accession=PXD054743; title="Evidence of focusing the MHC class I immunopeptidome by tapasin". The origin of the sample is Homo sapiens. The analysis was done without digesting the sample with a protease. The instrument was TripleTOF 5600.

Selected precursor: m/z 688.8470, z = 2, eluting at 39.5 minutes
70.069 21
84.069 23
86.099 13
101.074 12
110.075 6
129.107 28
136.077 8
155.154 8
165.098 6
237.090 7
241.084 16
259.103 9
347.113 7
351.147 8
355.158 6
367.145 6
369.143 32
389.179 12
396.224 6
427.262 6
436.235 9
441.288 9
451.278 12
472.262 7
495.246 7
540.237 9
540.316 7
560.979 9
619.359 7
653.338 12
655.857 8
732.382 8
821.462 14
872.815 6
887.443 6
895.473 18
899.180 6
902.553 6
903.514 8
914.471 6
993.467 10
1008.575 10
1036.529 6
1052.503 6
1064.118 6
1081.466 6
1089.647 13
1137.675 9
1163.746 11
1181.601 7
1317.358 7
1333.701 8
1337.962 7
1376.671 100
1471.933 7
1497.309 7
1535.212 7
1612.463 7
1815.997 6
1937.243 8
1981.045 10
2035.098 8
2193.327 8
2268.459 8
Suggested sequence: [Gln->pyro-Glu]-QEQLNKIRDSY, probability 0.99
Modifications: cyclisation to pyroglutamate on the N-terminus
Error: +4.5 ppm
Explained intensity: 14%
Bond coverage: 4 of 10
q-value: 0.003
Measured neutral mass: 1375.679 Da
Peak assignments:
| m/z | ion |
|---|---|
| 369.143 | b_3 |
| 895.473 | y_7 |
| 241.084 | b_2 |
| 86.099 | immonium L/I |
| 653.338 | y_5 |
| 136.077 | immonium Y |